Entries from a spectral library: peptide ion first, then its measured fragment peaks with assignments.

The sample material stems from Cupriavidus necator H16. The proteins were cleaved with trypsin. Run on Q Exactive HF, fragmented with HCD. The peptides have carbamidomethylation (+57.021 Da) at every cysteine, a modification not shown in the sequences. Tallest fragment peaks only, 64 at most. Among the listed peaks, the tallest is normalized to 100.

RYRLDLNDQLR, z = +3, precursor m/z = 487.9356
101.071	15	imm(Q)
110.072	29	?
112.087	6	imm(R-NH3)
116.071	4	?
120.081	5	?
129.066	8	?
136.076	5	imm(Y)
157.133	7	?
158.093	13	y1-NH3
175.119	54	y1
185.128	5	?
197.128	4	?
209.140	15	?
210.830	12	?
215.139	5	?
237.135	22	?
238.640	9	b3^2+
278.135	4	?
288.202	4	y2
304.197	5	?
304.665	10	?
312.177	8	?
313.654	5	?
316.703	8	?
323.171	10	y5^2+
344.183	10	b5-NH3^2+
348.166	9	?
352.695	100	b5^2+
366.177	19	?
370.195	5	?
371.194	5	y6-NH3^2+
409.237	5	b6^2+
416.261	39	y3
417.751	5	?
440.236	30	?
451.266	5	?
459.246	7	b3-NH3
468.251	9	?
473.927	4	?
479.261	34	?
481.931	4	prec-H2O^3+
482.260	48	prec-NH3^3+
496.287	21	?
515.259	8	b8-NH3^2+
523.773	72	b8^2+
531.288	12	y4
555.263	26	?
572.331	6	b4-NH3
579.292	5	b9-NH3^2+
587.802	29	b9^2+
607.320	61	?
626.301	79	?
630.347	12	?
644.343	9	b10^2+
645.330	20	y5
653.350	14	y10^2+
656.300	4	?
687.357	22	b5-NH3
692.407	4	?
701.875	24	?
720.404	37	?
739.385	43	?
758.416	45	y6
852.470	13	?
ID confidence: 0.99

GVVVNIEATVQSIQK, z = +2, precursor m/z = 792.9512
110.071	4	?
120.081	5	?
129.102	20	a2
130.086	4	y1-NH3
136.076	6	?
147.113	7	y1
157.097	24	b2
157.134	4	?
171.149	13	VV-CO internal
175.119	5	?
199.144	7	VV internal
200.139	9	NI-CO internal
201.124	4	TV internal
211.144	20	?
214.119	16	VN internal
215.139	6	IE-CO internal
228.134	11	NI internal
243.134	13	IE internal
256.166	100	b3
258.145	9	y2-NH3
271.139	5	?
275.171	11	y2
313.187	15	VVN internal
325.187	6	?
327.203	4	VNI internal
327.239	9	a4
329.182	4	TVQ internal
353.181	10	?
355.233	14	b4
367.198	4	?
370.209	9	?
372.176	11	?
384.224	5	?
388.256	6	y3
424.255	7	?
438.269	6	?
452.250	15	b5-NH3
466.266	10	?
469.277	8	b5
475.287	24	y4
483.293	10	?
529.260	4	?
537.339	5	?
565.337	9	b6-NH3
582.364	8	b6
586.320	8	y5-NH3
603.346	23	y5
610.318	7	?
638.372	8	?
702.415	16	y6
711.362	4	?
729.352	6	?
737.443	6	?
803.461	28	y7
874.499	50	y8
937.561	12	?
985.531	11	y9-H2O
1003.542	92	y9
1100.623	11	?
1116.626	36	y10
1213.642	8	y11-NH3
1230.669	57	y11
1329.738	22	y12
1342.738	4	?
ID confidence: 0.99

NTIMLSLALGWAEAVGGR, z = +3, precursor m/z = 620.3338
130.065	19	?
132.081	12	?
133.086	10	?
136.076	8	?
143.081	6	?
157.134	5	LA-CO internal
158.092	6	y1-NH3
159.092	88	imm(W)
171.076	9	?
171.113	5	LG internal
173.092	5	AE-CO internal
173.129	5	LS-CO internal
175.119	13	y1
185.129	5	LA internal
186.124	8	?
187.087	7	?
187.144	6	?
188.103	18	a2
198.087	15	b2-H2O
201.087	10	AE internal
201.123	10	LS internal
216.098	28	b2
216.113	10	GW-CO internal
217.137	7	IM-CO internal
232.141	8	y2
244.108	16	GW internal
245.132	7	IM internal
254.150	5	SLA-H2O internal
260.197	5	?
272.121	6	?
272.160	7	SLA internal
289.162	43	y3
311.171	18	b3-H2O
329.182	20	b3
385.243	5	LSLA internal
388.230	30	y4
414.702	7	y8-NH3^2+
424.256	5	?
459.267	52	y5
460.222	9	b4
511.288	6	?
555.295	5	b5-H2O
570.298	11	y6-H2O
573.306	5	b5
575.341	10	?
588.310	81	y6
605.326	5	?
642.328	20	b6-H2O
659.347	100	y7
689.420	7	?
718.410	8	?
719.366	5	?
755.413	12	b7-H2O
789.475	5	?
826.449	12	b8-H2O
827.440	14	b8-NH3
832.456	5	?
844.462	9	b8
845.425	44	y8
902.448	94	y9
926.531	8	?
997.550	5	?
1015.532	23	y10
1086.570	13	y11
ID confidence: 0.99

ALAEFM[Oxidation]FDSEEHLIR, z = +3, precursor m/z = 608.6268
129.102	4	?
136.076	11	?
155.082	3	?
157.134	100	a2
169.134	5	?
171.150	3	?
173.092	13	AE-CO internal
175.119	20	y1
185.129	58	b2
185.165	3	?
199.181	4	?
201.087	23	AE internal
203.118	5	?
210.145	3	?
210.158	5	?
211.145	4	?
214.087	16	?
231.113	6	?
233.132	9	?
249.124	4	?
256.166	12	b3
261.127	6	?
267.117	5	FM[Oxidation]-CO internal
288.203	11	y2
295.111	17	FM[Oxidation] internal
332.164	7	?
348.155	12	AEF internal
368.195	4	?
396.188	5	?
401.287	12	y3
406.144	8	?
410.139	3	M[Oxidation]FD internal
442.236	7	y7^2+
480.560	5	?
495.190	6	AEFM[Oxidation] internal
496.571	3	?
499.750	6	y8^2+
510.231	4	?
538.347	15	y4
557.207	4	FM[Oxidation]FD internal
564.278	3	y9-H2O^2+
573.284	17	y9^2+
614.802	10	y10-CH4SO^2+
646.801	19	y10^2+
667.390	10	y5
688.337	18	y11-CH4SO^2+
689.403	3	?
720.336	26	y11^2+
743.855	7	?
752.861	3	y12-CH4SO^2+
753.359	5	y12-CH4SO^2+ 13C
775.851	9	y12-H2O^2+
784.856	7	y12^2+
788.376	15	y13-CH4SO^2+
796.432	9	y6
802.367	3	?
820.375	15	y13^2+
883.464	25	y7
885.520	5	?
955.555	4	?
998.492	31	y8
1145.560	42	y9
1228.598	5	y10-CH4SO
1292.598	5	y10
ID confidence: 0.99